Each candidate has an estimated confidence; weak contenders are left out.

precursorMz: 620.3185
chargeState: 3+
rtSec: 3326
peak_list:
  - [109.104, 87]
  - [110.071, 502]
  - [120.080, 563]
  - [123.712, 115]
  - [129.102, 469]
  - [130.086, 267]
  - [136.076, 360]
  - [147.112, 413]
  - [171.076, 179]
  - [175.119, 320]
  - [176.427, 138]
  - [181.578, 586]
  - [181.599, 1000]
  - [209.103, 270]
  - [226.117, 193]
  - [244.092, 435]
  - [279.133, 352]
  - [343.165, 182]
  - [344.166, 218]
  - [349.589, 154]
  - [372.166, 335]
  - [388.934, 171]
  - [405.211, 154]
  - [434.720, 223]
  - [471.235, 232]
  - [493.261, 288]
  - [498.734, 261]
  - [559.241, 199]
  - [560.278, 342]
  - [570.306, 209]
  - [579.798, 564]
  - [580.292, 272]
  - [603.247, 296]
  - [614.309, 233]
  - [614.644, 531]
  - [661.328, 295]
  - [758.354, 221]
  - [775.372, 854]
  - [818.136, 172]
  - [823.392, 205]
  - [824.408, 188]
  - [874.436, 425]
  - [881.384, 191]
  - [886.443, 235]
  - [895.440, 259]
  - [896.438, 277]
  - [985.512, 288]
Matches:
1. AHYVVTSQVVNTANEAR, probability 99%
Mods: none
Elemental formula: C79H127N25O27
Precursor error: +0.2 ppm
Bonds covered: 10 of 16
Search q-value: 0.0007
Neutral mass: 1857.934 Da
Identified fragments: y7 at 775.372, prec-NH3 3+ at 614.644, immonium H at 110.071, internal-NE at 244.092, y8 at 874.436, immonium Y at 136.076, y5 at 560.278, b3 at 372.166, y1 at 175.119, y6 at 661.328, b9 2+ at 493.261, b9 at 985.512, b2 at 209.103, b8 at 886.443, prec-H2O 3+ at 614.309, b4 at 471.235, b8-H2O 2+ at 434.720, y7-NH3 at 758.354, a3 at 344.166, b5 at 570.306

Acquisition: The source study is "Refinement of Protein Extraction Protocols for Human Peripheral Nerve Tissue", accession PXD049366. Sample: Homo sapiens. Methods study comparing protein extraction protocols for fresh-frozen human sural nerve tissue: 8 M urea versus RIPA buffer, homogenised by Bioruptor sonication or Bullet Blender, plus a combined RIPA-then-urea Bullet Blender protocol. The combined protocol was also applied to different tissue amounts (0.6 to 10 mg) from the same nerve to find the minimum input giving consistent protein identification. Experimental condition: material: sural nerve tissue, fresh frozen; extract: RIPA buffer then 8 M urea, Bullet Blender; dose: 10000 µg tissue. Proteolytic enzyme: trypsin. Fragmentation was carried out by HCD, with Orbitrap Eclipse as the instrument.